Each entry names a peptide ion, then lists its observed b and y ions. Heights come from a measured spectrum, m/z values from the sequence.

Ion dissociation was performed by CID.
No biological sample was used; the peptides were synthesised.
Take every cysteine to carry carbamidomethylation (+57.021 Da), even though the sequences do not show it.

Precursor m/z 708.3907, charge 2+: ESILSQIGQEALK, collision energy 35
1. [217.082]=3 [b2]
2. [260.197]=55 [y2]
3. [323.182]=7 [y6++]
4. [330.166]=122 [b3]
5. [331.234]=83 [y3]
6. [443.250]=121 [b4]
7. [460.277]=191 [y4]
8. [487.269]=21 [y9++]
9. [530.282]=31 [b5]
10. [543.811]=97 [y10++]
11. [588.335]=184 [y5]
12. [600.353]=154 [y11++]
13. [645.357]=1000 [y6]
14. [658.341]=124 [b6]
15. [758.441]=506 [y7]
16. [771.425]=296 [b7]
17. [828.446]=48 [b8]
18. [886.499]=283 [y8]
19. [956.505]=135 [b9]
20. [973.531]=863 [y9]
21. [1085.547]=61 [b10]
22. [1086.615]=262 [y10]
23. [1156.584]=74 [b11]
24. [1199.699]=13 [y11]
25. [1269.668]=148 [b12]
26. [1286.731]=6 [y12]

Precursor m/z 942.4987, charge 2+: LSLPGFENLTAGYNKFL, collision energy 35
1. [279.170]=3 [y2]
2. [314.207]=1 [b3]
3. [407.265]=13 [y3]
4. [411.260]=1 [b4]
5. [457.243]=1 [y8++]
6. [468.282]=3 [b5]
7. [521.308]=23 [y4]
8. [570.806]=1 [y10++]
9. [615.350]=8 [b6]
10. [635.327]=10 [y11++]
11. [684.372]=15 [y5]
12. [741.393]=75 [y6]
13. [744.393]=10 [b7]
14. [785.899]=1000 [y14++]
15. [803.417]=15 [b15++]
16. [812.430]=79 [y7]
17. [842.441]=258 [y15++]
18. [858.436]=12 [b8]
19. [876.951]=61 [b16++]
20. [885.957]=17 [y16++]
21. [913.478]=59 [y8]
22. [971.520]=16 [b9]
23. [1026.562]=15 [y9]
24. [1072.567]=12 [b10]
25. [1140.605]=37 [y10]
26. [1143.604]=16 [b11]
27. [1200.626]=7 [b12]
28. [1269.647]=30 [y11]
29. [1363.689]=17 [b13]
30. [1416.716]=8 [y12]
31. [1473.737]=13 [y13]
32. [1477.732]=14 [b14]
33. [1570.790]=63 [y14]
34. [1605.827]=8 [b15]
35. [1683.874]=2 [y15]
36. [1770.906]=1 [y16]

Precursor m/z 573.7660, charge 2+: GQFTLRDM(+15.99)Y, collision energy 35
1. [182.081]=102 [y1]
2. [186.087]=257 [b2]
3. [329.117]=92 [y2]
4. [333.156]=221 [b3]
5. [352.198]=1 [b6++]
6. [357.168]=2 [y5++]
7. [434.203]=150 [b4]
8. [444.144]=202 [y3]
9. [481.226]=339 [y7++]
10. [483.229]=787 [b8++]
11. [545.255]=21 [y8++]
12. [547.287]=306 [b5]
13. [600.245]=506 [y4]
14. [703.389]=312 [b6]
15. [713.329]=395 [y5]
16. [814.376]=758 [y6]
17. [818.416]=134 [b7]
18. [961.445]=1000 [y7]
19. [965.451]=280 [b8]

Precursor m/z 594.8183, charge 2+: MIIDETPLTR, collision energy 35
1. [175.119]=13 [y1]
2. [245.132]=369 [b2]
3. [276.167]=28 [y2]
4. [294.179]=1 [y5++]
5. [358.216]=135 [b3]
6. [389.251]=13 [y3]
7. [416.214]=7 [y7++]
8. [472.756]=355 [y8++]
9. [473.243]=355 [b4]
10. [486.303]=413 [y4]
11. [529.298]=62 [y9++]
12. [587.351]=267 [y5]
13. [602.285]=18 [b5]
14. [703.333]=144 [b6]
15. [716.394]=209 [y6]
16. [800.386]=6 [b7]
17. [831.421]=582 [y7]
18. [913.470]=19 [b8]
19. [944.505]=1000 [y8]
20. [1014.518]=24 [b9]
21. [1057.589]=28 [y9]

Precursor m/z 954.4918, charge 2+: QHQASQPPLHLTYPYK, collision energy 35
1. [394.183]=17 [b3]
2. [407.229]=140 [y3]
3. [465.220]=13 [b4]
4. [552.253]=63 [b5]
5. [570.292]=239 [y4]
6. [671.340]=70 [y5]
7. [680.311]=119 [b6]
8. [784.424]=55 [y6]
9. [874.417]=55 [b8]
10. [881.439]=149 [b15++]
11. [890.462]=270 [y15++]
12. [987.501]=17 [b9]
13. [1124.560]=34 [b10]
14. [1131.620]=56 [y9]
15. [1228.672]=1000 [y10]
16. [1356.731]=85 [y11]
17. [1443.763]=65 [y12]
18. [1514.800]=51 [y13]
19. [1642.859]=83 [y14]

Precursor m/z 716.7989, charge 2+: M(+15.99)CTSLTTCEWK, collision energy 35
1. [308.073]=507 [b2]
2. [333.192]=176 [y2]
3. [362.160]=26 [y5++]
4. [409.121]=231 [b3]
5. [462.235]=107 [y3]
6. [469.226]=66 [y7++]
7. [496.153]=157 [b4]
8. [563.266]=83 [y9++]
9. [609.237]=191 [b5]
10. [622.265]=307 [y4]
11. [643.281]=128 [y10++]
12. [710.285]=27 [b6]
13. [723.313]=303 [y5]
14. [811.332]=35 [b7]
15. [824.361]=1000 [y6]
16. [937.445]=388 [y7]
17. [971.363]=34 [b8]
18. [1024.477]=806 [y8]
19. [1100.406]=199 [b9]
20. [1125.525]=797 [y9]
21. [1285.555]=71 [y10]
22. [1286.485]=109 [b10]

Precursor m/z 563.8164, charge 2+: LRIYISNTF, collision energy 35
1. [166.086]=63 [y1]
2. [267.134]=111 [y2]
3. [270.192]=42 [b2]
4. [330.216]=3 [b5++]
5. [373.732]=8 [b6++]
6. [381.177]=44 [y3]
7. [383.277]=24 [b3]
8. [430.753]=27 [b7++]
9. [468.209]=211 [y4]
10. [481.277]=1000 [b8++]
11. [507.274]=14 [y8++]
12. [546.340]=380 [b4]
13. [581.293]=57 [y5]
14. [659.424]=510 [b5]
15. [744.356]=16 [y6]
16. [746.456]=88 [b6]
17. [857.440]=50 [y7]
18. [860.499]=156 [b7]
19. [961.547]=339 [b8]
20. [1013.541]=1 [y8]

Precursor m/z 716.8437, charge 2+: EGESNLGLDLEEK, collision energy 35
1. [276.155]=43 [y2]
2. [316.114]=13 [b3]
3. [402.211]=1 [y7++]
4. [403.146]=4 [b4]
5. [405.198]=57 [y3]
6. [515.774]=4 [y9++]
7. [517.189]=17 [b5]
8. [518.282]=115 [y4]
9. [559.290]=15 [y10++]
10. [623.812]=27 [y11++]
11. [630.273]=68 [b6]
12. [633.309]=378 [y5]
13. [652.322]=68 [y12++]
14. [687.294]=12 [b7]
15. [746.393]=136 [y6]
16. [800.378]=22 [b8]
17. [803.415]=1000 [y7]
18. [915.405]=38 [b9]
19. [916.499]=258 [y8]
20. [1028.490]=22 [b10]
21. [1030.542]=93 [y9]
22. [1117.573]=111 [y10]
23. [1157.532]=34 [b11]
24. [1246.616]=6 [y11]
25. [1286.575]=24 [b12]
26. [1303.638]=2 [y12]